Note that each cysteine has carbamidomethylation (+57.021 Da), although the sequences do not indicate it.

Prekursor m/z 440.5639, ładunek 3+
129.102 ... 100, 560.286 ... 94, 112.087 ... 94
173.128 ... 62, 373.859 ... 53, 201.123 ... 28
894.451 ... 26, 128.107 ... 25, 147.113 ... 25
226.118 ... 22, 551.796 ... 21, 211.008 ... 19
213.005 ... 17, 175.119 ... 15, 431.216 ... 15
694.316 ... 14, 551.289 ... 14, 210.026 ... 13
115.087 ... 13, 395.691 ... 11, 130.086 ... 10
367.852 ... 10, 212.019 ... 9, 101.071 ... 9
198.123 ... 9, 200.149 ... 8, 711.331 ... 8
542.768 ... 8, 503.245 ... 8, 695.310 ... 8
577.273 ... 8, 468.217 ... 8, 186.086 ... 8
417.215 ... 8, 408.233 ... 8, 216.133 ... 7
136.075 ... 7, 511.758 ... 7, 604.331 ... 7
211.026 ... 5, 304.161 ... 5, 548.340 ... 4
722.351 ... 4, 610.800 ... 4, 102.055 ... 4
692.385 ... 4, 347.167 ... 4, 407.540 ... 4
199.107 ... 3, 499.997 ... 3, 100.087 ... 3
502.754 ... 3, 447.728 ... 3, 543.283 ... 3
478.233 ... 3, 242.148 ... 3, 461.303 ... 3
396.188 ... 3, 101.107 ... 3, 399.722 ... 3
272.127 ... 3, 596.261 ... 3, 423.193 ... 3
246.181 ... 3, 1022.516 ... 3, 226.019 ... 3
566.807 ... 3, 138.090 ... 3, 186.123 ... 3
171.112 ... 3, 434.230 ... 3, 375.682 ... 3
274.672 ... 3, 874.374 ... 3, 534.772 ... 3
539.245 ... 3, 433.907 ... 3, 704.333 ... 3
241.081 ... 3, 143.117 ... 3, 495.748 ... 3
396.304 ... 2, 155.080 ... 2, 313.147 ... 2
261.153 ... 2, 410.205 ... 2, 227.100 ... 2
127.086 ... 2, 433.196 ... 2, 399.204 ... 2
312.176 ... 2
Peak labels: 147.113 y1 +K, 246.181 y2 +V, 461.303 y4 +SK, 548.340 y5 +S, 274.672 y5^2+, 692.385 y7 +GS, 894.451 y9 +SD, 447.728 y9^2+, 1022.516 y10 +Q, 511.758 y10^2+, 560.286 y11^2+ +P, 373.859 y11^3+, 610.800 y12^2+ +T, 407.540 y12^3+, 201.123 b2 +VT, 129.102 y1-H2O, 130.086 y1-NH3, 502.754 y10-H2O^2+, 503.245 y10-NH3^2+, 173.128 a2, 313.147 internal PQS, 101.071 Imm-Q, 101.107 Imm-K
ID: VTPQSDGSSSKVK - very strong
Modifications: none
Calculated monoisotopic mass: 1318.6729 Da
Intensity explained: 46%
Bonds covered: 9 of 12
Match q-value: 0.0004
Observed mass: 1318.670 Da
Residues the ladder does not order: S5-D6, G7-S8, S10-K11

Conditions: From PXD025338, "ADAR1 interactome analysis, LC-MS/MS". The biological source of the sample is Homo sapiens. Conditions of this sample: strain: HEK-293T; material: cells. Protein cleavage by trypsin. Measured on Q Exactive (HCD).